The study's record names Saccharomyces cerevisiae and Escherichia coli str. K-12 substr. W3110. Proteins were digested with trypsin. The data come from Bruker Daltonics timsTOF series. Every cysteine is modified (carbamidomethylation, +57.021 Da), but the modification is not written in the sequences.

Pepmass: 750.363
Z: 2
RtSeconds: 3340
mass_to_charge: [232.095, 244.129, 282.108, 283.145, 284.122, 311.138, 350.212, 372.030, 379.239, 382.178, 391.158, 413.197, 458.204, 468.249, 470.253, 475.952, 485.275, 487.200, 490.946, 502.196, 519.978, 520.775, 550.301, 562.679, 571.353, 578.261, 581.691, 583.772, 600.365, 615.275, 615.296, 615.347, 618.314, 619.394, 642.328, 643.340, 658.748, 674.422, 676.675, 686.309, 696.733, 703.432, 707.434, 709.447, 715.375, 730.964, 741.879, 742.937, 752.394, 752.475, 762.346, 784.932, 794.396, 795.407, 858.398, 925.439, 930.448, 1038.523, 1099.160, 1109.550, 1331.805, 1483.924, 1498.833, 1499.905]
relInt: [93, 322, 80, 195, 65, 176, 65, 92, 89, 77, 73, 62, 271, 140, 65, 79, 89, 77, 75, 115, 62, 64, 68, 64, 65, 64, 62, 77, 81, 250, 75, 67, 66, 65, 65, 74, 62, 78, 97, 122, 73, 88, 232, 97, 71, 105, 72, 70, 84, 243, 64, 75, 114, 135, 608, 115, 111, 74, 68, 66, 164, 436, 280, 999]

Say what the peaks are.
y2 = 244.129, y3 = 391.158, y8 = 858.398, b2 = 311.138, b3 = 458.204, b5 = 642.328, b8 = 925.439, b9 = 1038.523, b10 = 1109.550, y8-CH4SO = 794.396, a2 = 283.145, internal-APD = 284.122, internal-PDALAM(ox) = 615.275

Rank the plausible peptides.
FYFIAPDALAM(ox)PQ
Estimated confidence: almost certain

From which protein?
Aspartate carbamoyltransferase catalytic subunit (pyrB, P0A788, Escherichia coli), residues 185 to 197.

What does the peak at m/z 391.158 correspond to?
m/z 391.158 is identified as y3, representing the last 3 residues (MPQ), charge 1+.

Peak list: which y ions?
y2, y3 and y8.

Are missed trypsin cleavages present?
The peptide contains none.